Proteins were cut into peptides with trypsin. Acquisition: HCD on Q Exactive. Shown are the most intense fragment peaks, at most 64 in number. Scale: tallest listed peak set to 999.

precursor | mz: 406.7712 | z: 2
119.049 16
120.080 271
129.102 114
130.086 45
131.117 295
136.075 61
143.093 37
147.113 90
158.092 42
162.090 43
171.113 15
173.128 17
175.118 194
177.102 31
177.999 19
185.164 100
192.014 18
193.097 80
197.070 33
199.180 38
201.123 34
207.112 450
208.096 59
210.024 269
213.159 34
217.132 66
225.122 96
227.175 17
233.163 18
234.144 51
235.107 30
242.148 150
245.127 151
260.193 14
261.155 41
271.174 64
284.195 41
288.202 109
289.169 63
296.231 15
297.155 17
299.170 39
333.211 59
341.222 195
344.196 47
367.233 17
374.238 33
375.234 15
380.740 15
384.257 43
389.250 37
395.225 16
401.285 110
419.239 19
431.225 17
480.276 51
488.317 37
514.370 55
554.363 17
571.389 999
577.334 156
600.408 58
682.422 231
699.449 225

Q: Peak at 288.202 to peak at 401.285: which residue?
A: The spacing comes out at 113.083. That corresponds to leucine or isoleucine (L/I), residue mass 113.084.

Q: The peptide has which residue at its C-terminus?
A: Arginine, i.e. R.

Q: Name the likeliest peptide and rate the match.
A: LQGLLLR, 99%

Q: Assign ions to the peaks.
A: 175.118: y(1) +R, 288.202: y(2) +L, 401.285: y(3) +L, 514.370: y(4) +L, 571.389: y(5) +G, 699.449: y(6) +Q, 242.148: b(2) +LQ, 299.170: b(3) +G, 158.092: y(1)-17, 384.257: y(3)-17, 554.363: y(5)-17, 682.422: y(6)-17, 225.122: b(2)-17, 395.225: b(4)-17, 271.174: a(3), 171.113: internal GL, 199.180: internal LL-28, 227.175: internal LL, 284.195: internal GLL

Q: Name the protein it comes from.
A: Amidase family protein (DDB_G0275967, Q8MMR8, Dictyostelium discoideum), residues 38 to 44.

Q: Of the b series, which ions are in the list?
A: b2 and b3.

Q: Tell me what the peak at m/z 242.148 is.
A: m/z 242.148, ion b(2), the first 2 residues (LQ), charge 1+.

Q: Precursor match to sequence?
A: The theoretical m/z is 406.7713, which gives an error of -0.2 ppm.